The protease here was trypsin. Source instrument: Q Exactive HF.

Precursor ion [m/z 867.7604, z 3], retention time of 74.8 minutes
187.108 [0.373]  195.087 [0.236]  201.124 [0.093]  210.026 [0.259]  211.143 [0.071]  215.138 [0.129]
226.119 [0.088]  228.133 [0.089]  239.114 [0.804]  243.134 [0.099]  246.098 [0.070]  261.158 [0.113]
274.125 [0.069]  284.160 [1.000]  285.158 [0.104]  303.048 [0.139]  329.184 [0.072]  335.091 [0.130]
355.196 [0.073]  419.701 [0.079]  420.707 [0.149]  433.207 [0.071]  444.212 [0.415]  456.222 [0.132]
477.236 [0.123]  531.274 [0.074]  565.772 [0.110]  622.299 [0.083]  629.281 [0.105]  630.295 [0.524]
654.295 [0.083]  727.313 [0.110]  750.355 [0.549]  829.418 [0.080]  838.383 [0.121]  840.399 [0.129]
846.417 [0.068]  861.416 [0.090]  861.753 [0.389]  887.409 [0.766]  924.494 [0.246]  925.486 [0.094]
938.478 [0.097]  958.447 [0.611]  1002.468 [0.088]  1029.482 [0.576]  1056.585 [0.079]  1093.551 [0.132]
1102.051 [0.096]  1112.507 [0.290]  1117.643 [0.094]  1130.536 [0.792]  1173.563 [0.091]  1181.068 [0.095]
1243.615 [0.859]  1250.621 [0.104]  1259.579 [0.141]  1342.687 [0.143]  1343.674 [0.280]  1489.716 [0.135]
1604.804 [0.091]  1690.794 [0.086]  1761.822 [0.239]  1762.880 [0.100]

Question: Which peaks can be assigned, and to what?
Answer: 477.236 is y4, 750.355 is y6 +C[Carbamidomethyl]I, 887.409 is y7 +H, 444.212 is y7^2+, 958.447 is y8 +A, 1029.482 is y9 +A, 1130.536 is y10 +T, 565.772 is y10^2+, 1243.615 is y11 +L, 1342.687 is y12 +V, 1102.051 is y21^2+, 239.114 is b2 +HT, 727.313 is b7, 840.399 is b8 +I, 420.707 is b8^2+, 456.222 is b9^2+ +A, 1112.507 is b11 +SN, 1259.579 is b12 +F, 630.295 is b12^2+, 1093.551 is y21-17^2+, 1173.563 is y22-17^2+, 861.753 is precursor-18^3+, 201.124 is IS internal, 215.138 is TL internal

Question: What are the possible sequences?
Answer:
1) HTC[Carbamidomethyl]GGTLIASNFVLTAAHC[Carbamidomethyl]ISNTR - 99%

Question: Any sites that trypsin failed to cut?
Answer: Count: 0.